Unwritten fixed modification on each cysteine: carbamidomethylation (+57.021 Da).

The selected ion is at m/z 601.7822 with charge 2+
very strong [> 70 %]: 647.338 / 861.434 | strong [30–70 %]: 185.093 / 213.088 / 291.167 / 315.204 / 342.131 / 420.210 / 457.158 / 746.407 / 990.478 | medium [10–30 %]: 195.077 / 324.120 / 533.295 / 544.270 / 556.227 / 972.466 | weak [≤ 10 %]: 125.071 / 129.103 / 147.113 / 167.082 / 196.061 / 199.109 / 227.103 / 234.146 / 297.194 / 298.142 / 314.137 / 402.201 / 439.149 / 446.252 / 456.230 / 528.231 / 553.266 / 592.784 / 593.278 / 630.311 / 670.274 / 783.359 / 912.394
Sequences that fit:
  DPEDVNLEGSK: very strong
Molecular formula: C49H79N13O22 | Calculated monoisotopic mass: 1201.5463 Da | Cleavages seen: 10 of 10 | Protein: Transmembrane protein 44 (TMEM44, Q2T9K0) | Residues: 441-451 | Neutral mass: 1201.550 Da
Peak labels: y(8) (861.434), y(6) (647.338), a(2) (185.093), y(7) (746.407), b(3) (342.131), b(2) (213.088), y(3) (291.167), b(4) (457.158), y(9) (990.478), y(4) (420.210), y(5) (533.295), b(5) (556.227), y(9)-H2O (972.466), y(10)^2+ (544.270), b(2)-H2O (195.077), b(3)-H2O (324.120), a(5) (528.231), y(1) (147.113), PE internal (227.103), y(1)-H2O (129.103), y(4)-H2O (402.201), b(8) (912.394), y(6)-NH3 (630.311), b(7) (783.359), b(6) (670.274), b(4)-H2O (439.149), PE-CO internal (199.109), y(2) (234.146), a(3) (314.137)

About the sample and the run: The sample originates from Homo sapiens. Ions fragmented via HCD.